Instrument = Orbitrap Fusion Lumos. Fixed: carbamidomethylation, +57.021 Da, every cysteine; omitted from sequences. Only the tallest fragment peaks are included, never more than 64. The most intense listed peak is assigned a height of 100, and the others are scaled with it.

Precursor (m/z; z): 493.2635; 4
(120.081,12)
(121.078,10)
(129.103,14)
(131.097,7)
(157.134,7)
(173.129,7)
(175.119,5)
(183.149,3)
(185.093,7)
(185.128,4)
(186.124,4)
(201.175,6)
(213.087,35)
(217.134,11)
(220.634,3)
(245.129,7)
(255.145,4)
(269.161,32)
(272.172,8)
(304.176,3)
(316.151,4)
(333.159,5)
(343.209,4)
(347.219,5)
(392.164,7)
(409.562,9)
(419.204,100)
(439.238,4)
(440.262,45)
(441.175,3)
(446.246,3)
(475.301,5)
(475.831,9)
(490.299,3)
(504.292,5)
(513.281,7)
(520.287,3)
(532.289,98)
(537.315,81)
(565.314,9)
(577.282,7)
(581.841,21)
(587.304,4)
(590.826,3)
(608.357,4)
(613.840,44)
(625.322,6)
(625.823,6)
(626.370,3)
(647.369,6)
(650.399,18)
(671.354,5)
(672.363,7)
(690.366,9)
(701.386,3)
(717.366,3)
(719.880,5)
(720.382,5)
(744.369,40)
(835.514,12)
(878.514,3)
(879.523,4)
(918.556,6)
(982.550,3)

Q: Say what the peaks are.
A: 175.119 = y(1) | 272.172 = y(2) | 343.209 = y(3) | 440.262 = y(4) | 220.634 = y(4)++ | 537.315 = y(5) | 269.161 = y(5)++ | 650.399 = y(6) | 835.514 = y(8) | 982.550 = y(9) | 565.314 = y(10)++ | 613.840 = y(11)++ | 409.562 = y(11)+++ | 671.354 = y(12)++ | 719.880 = y(13)++ | 304.176 = b(2) | 419.204 = b(3) | 532.289 = b(4) | 744.369 = b(6) | 717.366 = b(12)++ | 255.145 = y(2)-NH3 | 520.287 = y(5)-NH3 | 918.556 = y(9)-CH4SO | 581.841 = y(11)-CH4SO++ | 504.292 = a(4) | 185.093 = internal PD-CO | 186.124 = internal GK | 213.087 = internal PD | 217.134 = internal PF-CO | 245.129 = internal PF | 333.159 = internal M[+15.9949]GK | 392.164 = internal PFM[+15.9949] | 446.246 = internal M[+15.9949]GKL | 577.282 = internal PFM[+15.9949]GK | 690.366 = internal PFM[+15.9949]GKL | 120.081 = immonium F | 720.382 = y(13)++ M+1

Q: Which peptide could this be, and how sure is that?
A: RFDLPDPFM[+15.9949]GKLPPAPR (0.99)

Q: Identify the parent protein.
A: G patch domain-containing protein TGH (TGH, Q8GXN9), residues 650 to 666.